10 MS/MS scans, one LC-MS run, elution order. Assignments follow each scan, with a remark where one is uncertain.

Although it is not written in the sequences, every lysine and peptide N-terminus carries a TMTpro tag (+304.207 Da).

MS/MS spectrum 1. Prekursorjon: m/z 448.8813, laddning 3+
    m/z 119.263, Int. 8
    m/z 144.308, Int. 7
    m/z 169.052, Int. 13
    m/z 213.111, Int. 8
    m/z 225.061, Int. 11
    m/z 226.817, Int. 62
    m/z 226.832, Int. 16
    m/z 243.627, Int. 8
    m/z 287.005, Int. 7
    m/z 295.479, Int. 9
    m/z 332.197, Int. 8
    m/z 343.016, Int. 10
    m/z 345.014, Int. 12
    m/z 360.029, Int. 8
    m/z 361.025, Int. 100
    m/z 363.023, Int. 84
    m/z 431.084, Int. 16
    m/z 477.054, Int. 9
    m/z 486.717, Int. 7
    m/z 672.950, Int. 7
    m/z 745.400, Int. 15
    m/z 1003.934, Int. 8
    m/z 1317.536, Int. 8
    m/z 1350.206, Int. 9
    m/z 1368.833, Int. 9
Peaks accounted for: no ion series assigned
Assignment: no confident match
Measured neutral mass: 1343.622 Da

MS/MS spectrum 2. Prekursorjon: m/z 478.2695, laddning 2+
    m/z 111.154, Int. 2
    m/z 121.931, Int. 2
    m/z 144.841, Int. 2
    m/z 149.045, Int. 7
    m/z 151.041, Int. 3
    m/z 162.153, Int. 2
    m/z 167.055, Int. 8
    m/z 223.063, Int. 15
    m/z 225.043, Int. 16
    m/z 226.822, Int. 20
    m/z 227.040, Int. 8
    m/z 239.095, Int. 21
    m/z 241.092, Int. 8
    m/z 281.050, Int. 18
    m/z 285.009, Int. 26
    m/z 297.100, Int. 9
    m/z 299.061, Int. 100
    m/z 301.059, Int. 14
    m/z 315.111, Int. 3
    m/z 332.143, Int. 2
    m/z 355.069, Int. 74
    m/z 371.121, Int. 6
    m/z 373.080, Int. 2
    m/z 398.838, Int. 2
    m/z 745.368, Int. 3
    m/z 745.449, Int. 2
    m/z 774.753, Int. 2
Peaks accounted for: no ion series assigned
Assignment: no reliable match
Measured neutral mass: 954.524 Da

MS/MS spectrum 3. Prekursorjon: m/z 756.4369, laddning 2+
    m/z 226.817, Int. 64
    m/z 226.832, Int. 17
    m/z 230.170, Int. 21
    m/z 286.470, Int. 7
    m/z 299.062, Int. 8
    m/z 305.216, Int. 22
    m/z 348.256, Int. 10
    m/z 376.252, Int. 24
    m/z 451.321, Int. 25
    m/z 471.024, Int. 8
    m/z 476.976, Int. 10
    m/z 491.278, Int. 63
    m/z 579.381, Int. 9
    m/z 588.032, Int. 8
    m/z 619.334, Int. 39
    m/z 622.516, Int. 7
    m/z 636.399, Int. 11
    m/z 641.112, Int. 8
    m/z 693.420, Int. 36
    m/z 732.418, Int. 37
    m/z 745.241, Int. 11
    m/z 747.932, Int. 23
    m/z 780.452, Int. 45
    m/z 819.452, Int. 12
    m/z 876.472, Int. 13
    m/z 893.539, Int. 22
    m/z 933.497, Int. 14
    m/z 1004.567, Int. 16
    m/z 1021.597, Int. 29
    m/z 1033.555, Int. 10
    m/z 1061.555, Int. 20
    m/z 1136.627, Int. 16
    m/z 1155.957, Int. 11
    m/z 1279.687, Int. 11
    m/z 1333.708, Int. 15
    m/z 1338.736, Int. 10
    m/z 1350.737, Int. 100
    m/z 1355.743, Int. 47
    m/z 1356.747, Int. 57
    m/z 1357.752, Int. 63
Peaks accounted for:
451.32 → y1
579.38 → y2
636.40 → y3
693.42 → y4
780.45 → y5
893.54 → y6
1021.60 → y7
1136.63 → y8
376.25 → b1
491.28 → b2
619.33 → b3
732.42 → b4
819.45 → b5
876.47 → b6
933.50 → b7
1061.56 → b8
1004.57 → y7-NH3
348.26 → a1
1033.56 → a8
747.93 → p-NH3 2+
305.22 → tag ion
Assignment: ADQLSGGQK (prob. 0.99)
Explained intensity: 51%
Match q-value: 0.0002
From protein: Phosphonates import ATP-binding protein PhnC (phnC, Q6MIP7)
Measured neutral mass: 1510.859 Da

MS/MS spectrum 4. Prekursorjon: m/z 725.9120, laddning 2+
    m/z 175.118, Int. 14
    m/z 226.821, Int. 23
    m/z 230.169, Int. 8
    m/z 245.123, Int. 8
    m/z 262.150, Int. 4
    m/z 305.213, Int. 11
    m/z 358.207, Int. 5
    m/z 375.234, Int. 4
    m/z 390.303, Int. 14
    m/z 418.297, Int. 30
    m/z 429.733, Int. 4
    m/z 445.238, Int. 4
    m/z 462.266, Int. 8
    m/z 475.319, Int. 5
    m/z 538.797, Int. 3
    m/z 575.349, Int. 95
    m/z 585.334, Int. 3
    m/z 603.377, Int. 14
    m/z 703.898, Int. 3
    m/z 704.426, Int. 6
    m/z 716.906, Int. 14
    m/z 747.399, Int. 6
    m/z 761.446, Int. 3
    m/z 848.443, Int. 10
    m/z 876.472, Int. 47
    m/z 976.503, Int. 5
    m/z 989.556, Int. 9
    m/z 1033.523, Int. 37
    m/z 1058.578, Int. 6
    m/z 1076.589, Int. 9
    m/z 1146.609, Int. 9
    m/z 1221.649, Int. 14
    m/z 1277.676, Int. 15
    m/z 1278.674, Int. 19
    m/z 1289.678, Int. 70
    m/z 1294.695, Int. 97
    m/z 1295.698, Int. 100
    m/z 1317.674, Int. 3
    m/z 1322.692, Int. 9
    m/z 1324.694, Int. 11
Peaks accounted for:
175.12 → y1
262.15 → y2
375.23 → y3
462.27 → y4
575.35 → y5
747.40 → y7
848.44 → y8
976.50 → y9
1033.52 → y10
418.30 → b1
475.32 → b2
603.38 → b3
704.43 → b4
761.45 → b5
876.47 → b6
989.56 → b7
1076.59 → b8
245.12 → y2-NH3
358.21 → y3-NH3
445.24 → y4-NH3
1058.58 → b8-H2O
390.30 → a1
716.91 → p-H2O 2+
305.21 → tag ion
Assignment: LGQTGDISLSR (prob. 0.99)
Explained intensity: 49%
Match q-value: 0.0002
From protein: Poxvirus G6 (Bd3605, Q6MHE4)
Measured neutral mass: 1449.809 Da

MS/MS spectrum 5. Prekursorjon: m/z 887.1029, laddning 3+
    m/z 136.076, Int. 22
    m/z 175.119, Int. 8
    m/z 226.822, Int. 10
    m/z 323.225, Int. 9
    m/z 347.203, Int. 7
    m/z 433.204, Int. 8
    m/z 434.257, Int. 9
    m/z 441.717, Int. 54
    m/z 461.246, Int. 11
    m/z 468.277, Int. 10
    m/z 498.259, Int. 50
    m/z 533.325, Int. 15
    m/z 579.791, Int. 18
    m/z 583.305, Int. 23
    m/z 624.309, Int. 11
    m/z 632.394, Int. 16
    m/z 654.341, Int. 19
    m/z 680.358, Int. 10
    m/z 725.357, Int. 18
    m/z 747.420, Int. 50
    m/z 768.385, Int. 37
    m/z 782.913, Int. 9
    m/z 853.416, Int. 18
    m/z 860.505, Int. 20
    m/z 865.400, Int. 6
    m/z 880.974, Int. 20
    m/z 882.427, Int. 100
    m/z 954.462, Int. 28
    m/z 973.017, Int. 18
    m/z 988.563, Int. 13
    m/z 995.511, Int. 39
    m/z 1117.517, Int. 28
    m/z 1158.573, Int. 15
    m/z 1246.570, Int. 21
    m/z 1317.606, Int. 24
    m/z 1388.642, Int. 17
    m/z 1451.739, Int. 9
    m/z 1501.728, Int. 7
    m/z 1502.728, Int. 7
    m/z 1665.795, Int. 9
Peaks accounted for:
175.12 → y1
1501.73 → y12
768.39 → b4
882.43 → b5
995.51 → b6
1158.57 → b7
865.40 → b5-NH3
136.08 → imm(Y)
1502.73 → y12 13C
Assignment: ANM(+15.99)MNLYRAYFARNYNGNR (prob. 0.50) / ANMM(+15.99)NLYRAYFARNYNGNR (prob. 0.40) / YDANNIYLAAQYTQTYNATR as its M+1 isotope (prob. 0.05)
From protein: NodB homology domain-containing protein (AZI86_16795, A0A150WHN7)
Measured neutral mass: 2658.287 Da

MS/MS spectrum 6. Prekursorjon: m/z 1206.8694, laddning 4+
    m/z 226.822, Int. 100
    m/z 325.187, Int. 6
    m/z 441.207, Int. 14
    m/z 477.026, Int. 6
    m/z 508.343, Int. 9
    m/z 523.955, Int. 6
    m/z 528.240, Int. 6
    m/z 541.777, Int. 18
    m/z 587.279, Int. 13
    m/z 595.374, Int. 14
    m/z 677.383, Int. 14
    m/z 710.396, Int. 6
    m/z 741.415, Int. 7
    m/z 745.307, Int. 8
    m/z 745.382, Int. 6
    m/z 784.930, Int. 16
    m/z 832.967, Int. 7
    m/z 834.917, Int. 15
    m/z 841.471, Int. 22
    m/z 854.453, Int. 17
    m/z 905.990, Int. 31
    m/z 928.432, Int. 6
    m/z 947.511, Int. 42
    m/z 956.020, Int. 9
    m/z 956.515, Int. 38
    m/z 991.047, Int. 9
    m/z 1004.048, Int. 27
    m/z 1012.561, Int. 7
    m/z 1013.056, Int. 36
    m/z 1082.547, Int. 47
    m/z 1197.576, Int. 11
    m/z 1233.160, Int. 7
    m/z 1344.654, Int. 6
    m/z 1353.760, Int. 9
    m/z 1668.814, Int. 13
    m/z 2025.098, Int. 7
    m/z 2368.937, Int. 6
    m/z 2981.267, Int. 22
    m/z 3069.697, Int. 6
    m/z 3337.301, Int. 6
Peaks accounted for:
508.34 → y2
595.37 → y3
710.40 → y4
854.45 → y6
1082.55 → y8
541.78 → y8 2+
1197.58 → y9
1344.65 → y10
1668.81 → y13
834.92 → y13 2+
1353.76 → b7
677.38 → b7 2+
741.42 → b8 2+
784.93 → b9 2+
841.47 → b10 2+
905.99 → b11 2+
956.52 → b12 2+
2025.10 → b13
1013.06 → b13 2+
832.97 → b10-NH3 2+
947.51 → b12-H2O 2+
1004.05 → b13-H2O 2+
325.19 → int PLN
587.28 → int PLNFD
Assignment: GKQTQSDQSIETLP(+15.99)TGGQSTAIDSTPLNFDPMGSDSGK (prob. 0.80) / GKQTQSDQSIETLPTGGQSTAIDSTP(+15.99)LNFDPMGSDSGK (prob. 0.05)
These differ only in where the modification sits.
From protein: Peptidoglycan-associated lipoprotein (pal, Q6MQ51)
Measured neutral mass: 4823.448 Da

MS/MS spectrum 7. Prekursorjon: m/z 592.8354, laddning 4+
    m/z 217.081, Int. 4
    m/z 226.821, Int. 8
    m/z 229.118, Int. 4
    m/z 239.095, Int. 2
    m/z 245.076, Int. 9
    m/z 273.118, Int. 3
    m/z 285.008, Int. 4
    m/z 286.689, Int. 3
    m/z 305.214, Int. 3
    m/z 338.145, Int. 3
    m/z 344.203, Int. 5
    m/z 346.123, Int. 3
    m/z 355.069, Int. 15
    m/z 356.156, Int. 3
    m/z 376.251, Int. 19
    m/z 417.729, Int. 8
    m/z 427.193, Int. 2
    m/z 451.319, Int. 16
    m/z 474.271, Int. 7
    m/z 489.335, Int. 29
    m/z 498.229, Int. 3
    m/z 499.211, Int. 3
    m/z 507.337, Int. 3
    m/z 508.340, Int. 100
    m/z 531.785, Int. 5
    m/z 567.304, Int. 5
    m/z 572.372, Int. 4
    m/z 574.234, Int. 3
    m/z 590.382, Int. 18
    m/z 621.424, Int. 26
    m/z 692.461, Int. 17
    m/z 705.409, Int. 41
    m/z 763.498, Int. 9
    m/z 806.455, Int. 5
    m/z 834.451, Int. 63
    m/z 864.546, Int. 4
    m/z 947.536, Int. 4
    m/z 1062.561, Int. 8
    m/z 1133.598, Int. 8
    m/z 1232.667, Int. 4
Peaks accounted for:
451.32 → y1
508.34 → y2
621.42 → y3
692.46 → y4
763.50 → y5
864.55 → y6
376.25 → b1
489.34 → b2
590.38 → b3
705.41 → b4
834.45 → b5
947.54 → b6
1062.56 → b7
1133.60 → b8
1232.67 → b9
572.37 → b3-H2O
806.46 → a5
217.08 → int TD
229.12 → int LD
245.08 → int DE
273.12 → int GNT
346.12 → int TDE
305.21 → tag ion
Assignment: AITDELDAVGNTTAAIGK (prob. 0.99)
Explained intensity: 83%
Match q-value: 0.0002
From protein: Putative K(+)-stimulated pyrophosphate-energized sodium pump (ppa, Q6MMC1)
Measured neutral mass: 2367.312 Da

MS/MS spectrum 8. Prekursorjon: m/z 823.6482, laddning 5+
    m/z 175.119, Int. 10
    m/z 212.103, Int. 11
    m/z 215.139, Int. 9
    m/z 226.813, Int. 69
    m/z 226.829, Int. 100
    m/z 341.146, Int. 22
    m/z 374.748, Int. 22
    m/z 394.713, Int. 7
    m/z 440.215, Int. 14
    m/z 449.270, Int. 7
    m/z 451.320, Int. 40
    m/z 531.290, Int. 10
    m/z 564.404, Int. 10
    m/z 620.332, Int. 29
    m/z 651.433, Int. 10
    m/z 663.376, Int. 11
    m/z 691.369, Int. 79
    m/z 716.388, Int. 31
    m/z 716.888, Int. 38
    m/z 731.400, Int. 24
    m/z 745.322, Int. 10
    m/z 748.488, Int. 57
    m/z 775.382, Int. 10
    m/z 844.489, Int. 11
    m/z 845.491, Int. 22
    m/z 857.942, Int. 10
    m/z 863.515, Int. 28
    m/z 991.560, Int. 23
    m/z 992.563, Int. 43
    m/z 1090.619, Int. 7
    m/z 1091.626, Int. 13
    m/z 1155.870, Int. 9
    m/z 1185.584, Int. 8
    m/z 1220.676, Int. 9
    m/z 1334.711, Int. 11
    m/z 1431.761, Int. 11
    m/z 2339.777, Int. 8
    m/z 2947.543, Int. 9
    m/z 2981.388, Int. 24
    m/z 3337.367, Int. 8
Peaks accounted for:
451.32 → y1
564.40 → y2
651.43 → y3
748.49 → y4
374.75 → y4 2+
863.52 → y5
449.27 → b2
620.33 → b4
691.37 → b5
663.38 → a5
Assignment: GSGNAPPVSGNQGETSKVELYIDQTIDPSIK (prob. 0.90)
Explained intensity: 33%
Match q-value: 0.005
From protein: FecR protein domain-containing protein (Bd3031, Q6MIW4)
Measured neutral mass: 4113.205 Da

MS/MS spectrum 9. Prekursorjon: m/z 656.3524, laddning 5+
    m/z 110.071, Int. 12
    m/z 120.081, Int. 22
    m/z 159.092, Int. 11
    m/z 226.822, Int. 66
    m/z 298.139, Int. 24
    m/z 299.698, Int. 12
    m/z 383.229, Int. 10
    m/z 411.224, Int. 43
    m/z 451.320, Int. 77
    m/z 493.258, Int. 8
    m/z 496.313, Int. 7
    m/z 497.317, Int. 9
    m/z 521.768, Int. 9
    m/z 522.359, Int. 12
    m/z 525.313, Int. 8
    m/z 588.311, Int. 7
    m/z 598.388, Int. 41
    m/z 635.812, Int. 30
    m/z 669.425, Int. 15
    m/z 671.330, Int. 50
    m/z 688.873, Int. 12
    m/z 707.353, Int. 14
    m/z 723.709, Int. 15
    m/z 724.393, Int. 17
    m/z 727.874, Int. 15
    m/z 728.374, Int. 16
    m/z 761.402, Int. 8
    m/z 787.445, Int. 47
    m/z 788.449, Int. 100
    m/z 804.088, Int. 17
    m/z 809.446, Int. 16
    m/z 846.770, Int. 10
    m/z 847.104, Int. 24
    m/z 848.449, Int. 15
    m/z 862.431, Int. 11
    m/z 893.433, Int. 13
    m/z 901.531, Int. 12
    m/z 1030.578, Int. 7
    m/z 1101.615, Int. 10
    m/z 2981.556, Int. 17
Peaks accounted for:
451.32 → y1
598.39 → y2
299.70 → y2 2+
669.43 → y3
848.45 → b5
493.26 → b6 2+
521.77 → b7 2+
635.81 → b9 2+
671.33 → b10 2+
727.87 → b11 2+
846.77 → b20 3+
110.07 → imm(H)
120.08 → imm(F)
728.37 → b11 2+ 13C
847.10 → b20 3+ 13C
Assignment: DMTPVHGNNAILTIDRDIQEAAFK (prob. 0.90)
Explained intensity: 41%
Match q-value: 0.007
From protein: Penicillin-binding protein (Bd2460, Q6MKD9)
Measured neutral mass: 3276.726 Da

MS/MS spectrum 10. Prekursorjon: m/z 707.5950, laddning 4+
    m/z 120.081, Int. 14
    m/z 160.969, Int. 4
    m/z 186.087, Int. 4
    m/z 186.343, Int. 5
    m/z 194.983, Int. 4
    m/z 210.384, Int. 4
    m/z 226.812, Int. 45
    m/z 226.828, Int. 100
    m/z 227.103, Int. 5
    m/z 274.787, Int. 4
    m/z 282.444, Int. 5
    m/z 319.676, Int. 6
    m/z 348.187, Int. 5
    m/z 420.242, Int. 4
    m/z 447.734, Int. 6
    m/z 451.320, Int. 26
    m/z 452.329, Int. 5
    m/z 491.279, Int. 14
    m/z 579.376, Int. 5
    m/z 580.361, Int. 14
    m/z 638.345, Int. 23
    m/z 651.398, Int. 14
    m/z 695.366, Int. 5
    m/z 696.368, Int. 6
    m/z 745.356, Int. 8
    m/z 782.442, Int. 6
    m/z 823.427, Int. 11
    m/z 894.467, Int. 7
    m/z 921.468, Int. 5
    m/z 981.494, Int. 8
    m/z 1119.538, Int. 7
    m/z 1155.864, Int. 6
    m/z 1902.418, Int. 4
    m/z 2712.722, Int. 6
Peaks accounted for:
451.32 → y1
580.36 → y2
651.40 → y3
782.44 → y4
420.24 → b1
491.28 → b2
638.35 → b3
695.37 → b4
823.43 → b5
894.47 → b6
981.49 → b7
120.08 → imm(F)
Assignment: DAFGQASPEMAQFVDM(+15.99)MAEK (prob. 0.50) / DAFGQASPEM(+15.99)AQFVDMMAEK (prob. 0.50)
These differ only in where the modification sits.
From protein: YusX protein (yusX, Q6MHE7)
Measured neutral mass: 2826.351 Da

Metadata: The sample is from Bdellovibrio bacteriovorus HD100. The sample: strain: HD100 and K-12 MG1655; material: cell pellet; genotype: wild type; medium: Ca/HEPES buffer. For digestion, trypsin was used. Instrument = Orbitrap Fusion Lumos.